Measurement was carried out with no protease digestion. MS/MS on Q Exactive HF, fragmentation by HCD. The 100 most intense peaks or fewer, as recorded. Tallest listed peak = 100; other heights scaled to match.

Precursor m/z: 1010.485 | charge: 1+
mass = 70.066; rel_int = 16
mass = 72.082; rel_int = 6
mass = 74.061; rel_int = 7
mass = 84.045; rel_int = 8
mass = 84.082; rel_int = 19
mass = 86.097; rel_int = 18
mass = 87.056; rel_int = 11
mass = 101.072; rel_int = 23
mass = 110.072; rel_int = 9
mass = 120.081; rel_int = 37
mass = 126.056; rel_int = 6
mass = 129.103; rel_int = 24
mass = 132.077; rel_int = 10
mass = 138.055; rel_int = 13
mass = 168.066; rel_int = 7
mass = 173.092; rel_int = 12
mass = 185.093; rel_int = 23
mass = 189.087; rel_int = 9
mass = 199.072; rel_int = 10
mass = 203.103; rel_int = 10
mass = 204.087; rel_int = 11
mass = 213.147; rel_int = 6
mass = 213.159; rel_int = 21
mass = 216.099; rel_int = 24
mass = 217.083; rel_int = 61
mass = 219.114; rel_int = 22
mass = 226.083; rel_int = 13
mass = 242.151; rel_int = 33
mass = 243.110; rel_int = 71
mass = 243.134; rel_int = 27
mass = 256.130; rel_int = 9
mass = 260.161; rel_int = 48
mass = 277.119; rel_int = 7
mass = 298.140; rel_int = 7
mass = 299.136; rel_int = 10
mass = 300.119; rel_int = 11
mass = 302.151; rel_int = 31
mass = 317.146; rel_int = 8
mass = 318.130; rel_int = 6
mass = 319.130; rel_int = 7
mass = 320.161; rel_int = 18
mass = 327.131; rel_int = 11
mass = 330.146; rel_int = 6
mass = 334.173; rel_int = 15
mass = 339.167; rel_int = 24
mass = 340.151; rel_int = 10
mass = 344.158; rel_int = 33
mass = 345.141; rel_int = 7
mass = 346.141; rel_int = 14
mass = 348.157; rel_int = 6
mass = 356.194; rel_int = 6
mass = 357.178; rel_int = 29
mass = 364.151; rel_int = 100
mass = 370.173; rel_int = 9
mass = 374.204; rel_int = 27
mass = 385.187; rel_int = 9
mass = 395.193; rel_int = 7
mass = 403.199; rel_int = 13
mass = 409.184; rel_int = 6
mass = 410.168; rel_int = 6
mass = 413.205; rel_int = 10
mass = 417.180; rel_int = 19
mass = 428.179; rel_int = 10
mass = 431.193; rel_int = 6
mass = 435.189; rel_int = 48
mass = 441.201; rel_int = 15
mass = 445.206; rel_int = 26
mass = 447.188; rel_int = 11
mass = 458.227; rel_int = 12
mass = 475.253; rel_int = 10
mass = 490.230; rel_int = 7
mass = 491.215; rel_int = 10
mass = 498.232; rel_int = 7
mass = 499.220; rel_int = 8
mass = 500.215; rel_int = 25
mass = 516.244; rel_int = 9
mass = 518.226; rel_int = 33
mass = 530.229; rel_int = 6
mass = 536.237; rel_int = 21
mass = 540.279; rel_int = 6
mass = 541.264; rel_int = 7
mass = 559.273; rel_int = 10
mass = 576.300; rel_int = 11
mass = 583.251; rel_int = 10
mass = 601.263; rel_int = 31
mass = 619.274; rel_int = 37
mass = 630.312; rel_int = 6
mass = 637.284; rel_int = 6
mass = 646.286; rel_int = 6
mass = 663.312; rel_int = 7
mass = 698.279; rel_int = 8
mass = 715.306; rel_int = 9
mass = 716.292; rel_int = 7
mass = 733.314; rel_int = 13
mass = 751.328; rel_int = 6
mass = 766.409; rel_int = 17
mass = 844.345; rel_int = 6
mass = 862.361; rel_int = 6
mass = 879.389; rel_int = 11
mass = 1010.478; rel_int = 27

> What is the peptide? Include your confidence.
  SEFATTNQI, probability 0.99

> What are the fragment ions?
y2 (260.161) | y3 (374.204) | y4 (475.253) | y5 (576.300) | b2 (217.083) | b3 (364.151) | b4 (435.189) | b5 (536.237) | b6 (637.284) | b7 (751.328) | b8 (879.389) | y2-18 (242.151) | y3-18 (356.194) | y4-17 (458.227) | y5-17 (559.273) | y6-17 (630.312) | b4-18 (417.180) | b5-18 (518.226) | b6-18 (619.274) | b7-18 (733.314) | b8-17 (862.361) | a2 (189.087) | parent (1010.478) | internal-TTN-18 (299.136) | internal-FAT-18 (302.151) | internal-TTN (317.146) | internal-FAT (320.161) | internal-EFA-18 (330.146) | internal-TNQ (344.158) | internal-EFA (348.157) | internal-TTNQ (445.206) | T immonium (74.061) | E-18 immonium (84.045) | L/I immonium (86.097) | N immonium (87.056) | Q immonium (101.072) | F immonium (120.081)

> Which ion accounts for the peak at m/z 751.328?
The m/z 751.328 peak is b7, meaning the first 7 residues (SEFATTN), charge 1+.

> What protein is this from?
COMM domain-containing protein 7 (COMMD7, Q86VX2), residues 55 to 63.

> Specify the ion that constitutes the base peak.
That's b3 at m/z 364.151, in other words the first 3 residues (SEF), charge 1+.

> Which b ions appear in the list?
b2, b3, b4, b5, b6, b7 and b8.